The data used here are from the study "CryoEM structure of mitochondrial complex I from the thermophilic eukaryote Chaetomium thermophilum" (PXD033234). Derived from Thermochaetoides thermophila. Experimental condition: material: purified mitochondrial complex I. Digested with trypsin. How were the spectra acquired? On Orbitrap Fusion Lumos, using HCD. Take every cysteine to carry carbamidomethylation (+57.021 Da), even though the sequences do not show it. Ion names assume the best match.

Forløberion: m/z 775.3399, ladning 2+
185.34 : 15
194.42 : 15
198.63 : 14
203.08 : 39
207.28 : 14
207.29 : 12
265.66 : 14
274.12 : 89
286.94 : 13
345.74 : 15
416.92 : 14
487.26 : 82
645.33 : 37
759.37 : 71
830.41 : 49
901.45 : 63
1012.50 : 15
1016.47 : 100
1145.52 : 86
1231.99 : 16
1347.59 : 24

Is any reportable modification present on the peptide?
No, there is none to report.

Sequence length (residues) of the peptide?
Length: 15 residues.

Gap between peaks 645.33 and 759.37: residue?
The two peaks differ by 114.04; this matches asparagine (N), residue mass 114.04.

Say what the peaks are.
487.26 is y4+, 645.33 is y6+ +SA, 759.37 is y7+ +N, 830.41 is y8+ +A, 901.45 is y9+ +A, 1016.47 is y10+ +D, 1145.52 is y11+ +E, 1347.59 is y13+ +AM, 203.08 is b2+ +MA, 274.12 is b3+ +A

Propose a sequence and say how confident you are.
MAAMEDAANSAPQSR - 99%

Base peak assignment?
The peak at m/z 1016.47 is the ion y10+, which here means the last 10 residues (DAANSAPQSR), charge 1+.

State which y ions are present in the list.
y4, y6, y7, y8, y9, y10, y11 and y13.

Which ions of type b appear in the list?
b2 and b3.